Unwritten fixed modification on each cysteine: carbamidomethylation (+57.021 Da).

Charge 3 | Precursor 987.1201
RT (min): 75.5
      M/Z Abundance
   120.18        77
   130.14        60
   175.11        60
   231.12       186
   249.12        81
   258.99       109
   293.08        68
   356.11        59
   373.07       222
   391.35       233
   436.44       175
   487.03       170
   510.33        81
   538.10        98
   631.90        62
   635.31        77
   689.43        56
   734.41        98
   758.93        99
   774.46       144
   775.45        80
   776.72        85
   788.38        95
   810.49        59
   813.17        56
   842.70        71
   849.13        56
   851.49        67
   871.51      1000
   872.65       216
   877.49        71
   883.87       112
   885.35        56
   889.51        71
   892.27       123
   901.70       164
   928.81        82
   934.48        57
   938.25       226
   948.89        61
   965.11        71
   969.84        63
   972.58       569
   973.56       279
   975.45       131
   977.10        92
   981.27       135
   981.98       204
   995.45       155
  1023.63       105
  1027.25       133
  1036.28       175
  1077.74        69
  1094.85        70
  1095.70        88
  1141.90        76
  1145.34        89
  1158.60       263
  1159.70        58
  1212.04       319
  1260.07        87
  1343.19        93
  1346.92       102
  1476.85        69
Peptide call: EFNFPHEYKEYESTWTPEEIVER
Est. probability: 99%
Other possibilities: nothing close
Theoretical neutral mass: 2958.3348 Da
Precursor error: +1.2 ppm
Explained intensity: 57%
Cleavages seen: 11 of 22
Labelled peaks: 120.18 [immonium F], 175.11 [y1], 249.12 [a2], 258.99 [y4++ or b2-H2O], 373.07 [b3-H2O], 391.35 [b3], 436.44 [y7++], 487.03 [y8++], 510.33 [a4], 538.10 [b4], 635.31 [b5], 774.46 [y6], 775.45 [y6 isotope], 871.51 [y7], 872.65 [y7 isotope], 901.70 [b14++], 948.89 [y15++], 972.58 [y8], 973.56 [y8 isotope], 981.27 [parent-H2O+++], 1094.85 [y17++], 1158.60 [y9], 1159.70 [y9 isotope], 1212.04 [y19++], 1346.92 [y11]

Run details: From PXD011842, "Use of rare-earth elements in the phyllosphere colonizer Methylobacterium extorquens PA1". Sample organism: Methylorubrum extorquens PA1. Conditions of this sample: strain: PA1; material: bacterial cells. Enzyme used for proteolysis: trypsin. Setup: Orbitrap Fusion, HCD. Fragments were measured at unit resolution, so match them within 0.5 m/z.